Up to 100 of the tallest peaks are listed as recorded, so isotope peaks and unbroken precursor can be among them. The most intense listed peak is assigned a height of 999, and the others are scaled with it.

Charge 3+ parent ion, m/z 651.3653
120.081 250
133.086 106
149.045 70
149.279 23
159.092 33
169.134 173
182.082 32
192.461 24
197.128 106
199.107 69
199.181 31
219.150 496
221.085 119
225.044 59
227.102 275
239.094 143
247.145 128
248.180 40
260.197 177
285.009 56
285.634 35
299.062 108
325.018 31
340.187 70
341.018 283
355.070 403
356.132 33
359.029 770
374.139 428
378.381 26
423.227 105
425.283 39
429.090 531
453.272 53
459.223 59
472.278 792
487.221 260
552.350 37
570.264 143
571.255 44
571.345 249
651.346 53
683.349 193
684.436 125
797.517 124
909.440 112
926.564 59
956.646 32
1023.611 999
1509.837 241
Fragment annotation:
120.081: immonium F
169.134: internal VP-CO
197.128: internal VP
199.107: internal PE-CO
219.150: a2
227.102: internal PE
247.145: b2
260.197: y2
340.187: internal IPE
356.132: internal PEM(+15.99)-H2O
374.139: internal PEM(+15.99)
423.227: internal PVPE
453.272: internal IPEL
472.278: y4
487.221: internal PEM(+15.99)I
570.264: internal PVPEM(+15.99)
571.345: y5
683.349: internal PVPEM(+15.99)I
684.436: y6
797.517: y7
926.564: y8
1023.611: y9
1509.837: y13
Plausible peptides:
1. FVPVPEM(+15.99)IPELIVPDLK (99%)
Mods: oxidation on M7; Molecular formula: C93H150N18O25S; Precursor error: +0.0 ppm; Share of listed intensity explained: 63%; Bond coverage: 9 of 16; From protein: 39S ribosomal protein L41, mitochondrial (LOC113508896, A0A7E5X3U1); Residues whose order the peaks leave open: F1-V2, P3-V4, P5-I8, P14-D15, L16-K17

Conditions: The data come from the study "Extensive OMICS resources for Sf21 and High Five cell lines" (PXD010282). Species listed for the study: Spodoptera frugiperda and Trichoplusia ni. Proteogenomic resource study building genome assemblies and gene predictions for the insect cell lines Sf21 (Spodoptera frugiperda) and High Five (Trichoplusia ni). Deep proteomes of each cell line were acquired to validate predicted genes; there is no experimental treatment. The sample: strain: High Five; material: cells; extract: tryptic peptides, high pH reversed-phase prefractionated; method: MaxQuant Andromeda peak list, HCD FTMS. Protein cleavage by trypsin. Multiply charged fragments may be listed at their singly charged m/z, since the data were charge-deconvoluted.